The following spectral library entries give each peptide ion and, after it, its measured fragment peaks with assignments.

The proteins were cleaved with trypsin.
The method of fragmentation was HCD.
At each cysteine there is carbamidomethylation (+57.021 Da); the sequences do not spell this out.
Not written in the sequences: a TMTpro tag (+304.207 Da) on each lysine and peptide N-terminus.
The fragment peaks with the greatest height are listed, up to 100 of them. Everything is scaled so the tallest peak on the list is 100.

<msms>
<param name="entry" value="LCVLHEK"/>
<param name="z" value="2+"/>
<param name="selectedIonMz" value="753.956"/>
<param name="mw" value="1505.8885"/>
<mz_values>110.072 156.077 173.150 174.153 175.119 179.170 230.170 232.177 233.181 248.194 267.109 276.216 304.231 305.215 345.189 388.288 390.304 418.299 424.288 436.796 451.320 452.283 487.320 522.358 537.373 545.308 550.335 557.285 560.296 562.305 562.353 565.367 578.330 579.380 580.363 586.389 615.875 639.293 648.404 649.404 666.411 674.382 677.398 678.912 682.386 711.065 711.399 716.359 717.422 721.929 732.398 744.948 762.487 777.446 790.482 795.455 830.506 864.479 878.491 896.449 899.545 900.448 921.503 927.541 929.474 929.576 942.491 985.524 986.025 987.531 988.033 991.577 992.533 1020.034 1028.593 1055.578 1056.586 1073.616 1074.598 1089.606 1117.520 1138.645 1192.649 1194.655 1196.671 1202.692 1213.691 1274.726 1277.735 1281.714 1282.716 1285.726 1287.734 1328.739 1331.755 1332.752 1345.762 1346.760 1349.772 1351.778</mz_values>
<intensity_values>14 12 4 4 10 6 54 12 22 5 4 4 4 53 5 17 23 58 24 4 79 48 7 7 23 5 10 5 5 5 7 25 59 15 63 8 4 5 10 25 21 5 74 7 4 11 6 4 100 78 6 5 11 16 93 13 45 7 23 4 17 11 6 41 4 14 4 6 10 8 17 12 6 4 7 4 31 4 11 30 4 6 4 4 5 12 5 6 14 11 24 23 26 10 6 9 41 73 69 69</intensity_values>
<annotation>"immonium H" "" "" "" "" "" "" "" "" "" "" "" "" "whole tag" "" "" "a1" "b1" "" "" "y1" "" "" "" "" "y6++" "a2" "" "" "" "y2-H2O" "" "b2" "" "y2" "" "" "" "" "a3" "" "" "b3" "" "" "" "" "" "y3" "" "" "precursor-H2O++" "a4" "" "b4" "" "y4" "" "" "" "a5" "" "" "b5" "" "y5" "" "" "" "" "" "" "" "" "a6" "" "b6" "" "" "y6" "" "" "" "" "" "" "" "" "" "" "" "" "" "" "" "" "" "" "" ""</annotation>
</msms>
Posterior probability: 99%

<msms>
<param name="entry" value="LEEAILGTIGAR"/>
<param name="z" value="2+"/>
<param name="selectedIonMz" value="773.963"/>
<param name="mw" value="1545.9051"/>
<mz_values>102.056 110.072 115.087 120.081 125.509 136.076 147.113 154.081 154.087 154.416 154.528 154.533 154.639 154.644 155.364 158.093 169.097 173.150 175.119 183.150 217.134 226.119 230.170 232.177 233.181 241.083 245.129 246.128 248.194 259.093 286.152 303.178 304.231 305.214 323.225 331.159 344.198 374.215 381.248 384.187 388.288 390.304 417.296 418.298 431.208 451.321 472.260 547.341 574.329 610.295 641.345 658.374 662.368 662.420 676.388 682.393 687.415 698.366 715.392 733.501 747.422 752.430 757.769 757.838 761.488 764.959 769.398 786.426 800.499 832.526 842.425 860.506 871.534 885.494 889.545 973.592 1000.577 1030.610 1032.562 1112.591 1129.620 1131.654 1242.708 1299.739 1314.728 1315.752 1317.751 1367.770 1368.758 1371.761 1372.770 1374.778 1385.777 1386.777 1389.787 1390.792 1414.765 1415.767 1417.769 1418.782</mz_values>
<intensity_values>4 7 4 10 4 5 2 3 3 2 3 2 2 2 2 5 2 3 27 2 3 3 12 3 6 3 7 3 4 2 3 2 4 37 5 2 4 2 3 2 5 35 3 71 4 11 2 4 3 2 5 3 2 5 3 3 3 6 9 2 10 2 3 2 6 3 2 8 3 5 3 8 9 8 7 3 7 4 5 7 100 2 8 2 4 2 10 2 9 5 9 7 31 62 48 68 2 3 3 5</intensity_values>
<annotation>"immonium E" "" "" "" "" "" "" "" "" "" "" "" "" "" "" "y1-NH3" "" "" "y1" "" "" "" "" "" "" "" "" "" "" "" "y3-NH3" "y3" "" "whole tag" "" "" "" "" "" "" "" "a1" "" "b1" "" "" "" "b2" "y6" "" "" "b3-H2O" "" "" "b3" "" "y7" "" "" "" "b4" "" "" "" "" "precursor-H2O++" "" "" "y8" "" "" "b5" "y9" "" "" "b6" "y10" "b7" "" "y11-NH3" "y11" "b8" "" "" "" "" "" "" "" "" "" "" "" "" "" "" "" "" "" ""</annotation>
</msms>
Posterior probability: 99%